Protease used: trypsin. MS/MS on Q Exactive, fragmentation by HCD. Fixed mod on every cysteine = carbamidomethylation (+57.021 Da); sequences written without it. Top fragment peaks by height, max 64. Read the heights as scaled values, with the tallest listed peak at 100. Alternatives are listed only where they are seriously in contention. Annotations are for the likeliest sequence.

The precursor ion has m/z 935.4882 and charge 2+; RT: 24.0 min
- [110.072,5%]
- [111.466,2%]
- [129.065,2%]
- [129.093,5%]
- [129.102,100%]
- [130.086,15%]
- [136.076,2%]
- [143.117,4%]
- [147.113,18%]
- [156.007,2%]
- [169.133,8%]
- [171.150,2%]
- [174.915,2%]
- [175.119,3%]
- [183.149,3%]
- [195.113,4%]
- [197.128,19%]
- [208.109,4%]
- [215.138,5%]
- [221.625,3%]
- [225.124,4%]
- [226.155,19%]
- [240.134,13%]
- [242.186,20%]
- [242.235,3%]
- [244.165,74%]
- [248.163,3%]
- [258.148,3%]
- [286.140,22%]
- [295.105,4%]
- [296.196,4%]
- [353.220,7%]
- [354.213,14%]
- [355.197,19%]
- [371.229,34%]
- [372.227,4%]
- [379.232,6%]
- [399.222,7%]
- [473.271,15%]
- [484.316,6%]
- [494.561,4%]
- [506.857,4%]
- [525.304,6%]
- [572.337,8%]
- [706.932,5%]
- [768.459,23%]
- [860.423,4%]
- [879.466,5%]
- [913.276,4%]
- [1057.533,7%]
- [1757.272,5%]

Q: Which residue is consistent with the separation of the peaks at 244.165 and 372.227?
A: The gap amounts to 128.062; the matching residue is glutamine (Q) at residue mass 128.059.

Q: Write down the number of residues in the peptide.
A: Residue count: 16.

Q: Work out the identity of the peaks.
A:
- y1, 147.113
- y2, 244.165
- y3, 372.227
- y4, 473.271
- y5, 572.337
- y7, 768.459
- y9, 1057.533
- b2, 242.186
- b3, 371.229
- b4, 484.316
- y1-18, 129.102
- y1-17, 130.086
- y2-18, 226.155
- y3-18, 354.213
- y3-17, 355.197
- b3-18, 353.220
- internal-PV-28, 169.133
- internal-PV, 197.128
- internal-PVV, 296.196
- internal-PVVTQ, 525.304

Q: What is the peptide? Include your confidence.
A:
1) IKELNNTCEPVVTQPK (confidence 0.99)

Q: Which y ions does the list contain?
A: y1, y2, y3, y4, y5, y7 and y9.

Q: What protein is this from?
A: Heat shock protein 105 kDa (HSPH1, Q92598), residues 789 to 804.

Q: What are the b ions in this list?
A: b2, b3 and b4.

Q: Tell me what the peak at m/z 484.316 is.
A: m/z 484.316 = b4; the first 4 residues (IKEL), charge 1+.